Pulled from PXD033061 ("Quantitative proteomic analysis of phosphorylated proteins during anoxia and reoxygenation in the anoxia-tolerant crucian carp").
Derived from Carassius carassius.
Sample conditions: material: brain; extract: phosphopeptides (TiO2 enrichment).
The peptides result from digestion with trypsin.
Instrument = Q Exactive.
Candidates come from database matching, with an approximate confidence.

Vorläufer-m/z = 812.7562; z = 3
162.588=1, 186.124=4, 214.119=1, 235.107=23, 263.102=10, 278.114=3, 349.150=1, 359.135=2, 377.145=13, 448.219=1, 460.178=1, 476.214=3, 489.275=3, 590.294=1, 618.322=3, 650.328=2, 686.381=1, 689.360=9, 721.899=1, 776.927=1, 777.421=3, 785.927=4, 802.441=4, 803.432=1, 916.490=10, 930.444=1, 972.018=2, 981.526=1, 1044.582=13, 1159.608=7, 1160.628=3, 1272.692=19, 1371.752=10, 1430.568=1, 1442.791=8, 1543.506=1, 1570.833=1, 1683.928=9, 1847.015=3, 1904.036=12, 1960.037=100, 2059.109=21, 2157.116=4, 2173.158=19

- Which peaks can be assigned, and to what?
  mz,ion
186.124,int. NV-CO
214.119,int. NV
235.107,a2
263.102,b2
278.114,int. GGY
349.150,a3
359.135,b3-H2O
377.145,b3
448.219,a4
476.214,b4
489.275,y4
618.322,y5
686.381,y12++
689.360,y6
721.899,y13++
776.927,y14-H2O++
777.421,y14-NH3++
785.927,y14++
802.441,y7
916.490,y8
972.018,y18-H2O++
1044.582,y9
1159.608,y10
1272.692,y11
1371.752,y12
1442.791,y13
1570.833,y14
1683.928,y15
1847.015,y16
1904.036,y17
2157.116,b20-H2O

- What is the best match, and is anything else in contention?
  DFNVGGYIQAVLDKNLAENISR
Match probability: 0.99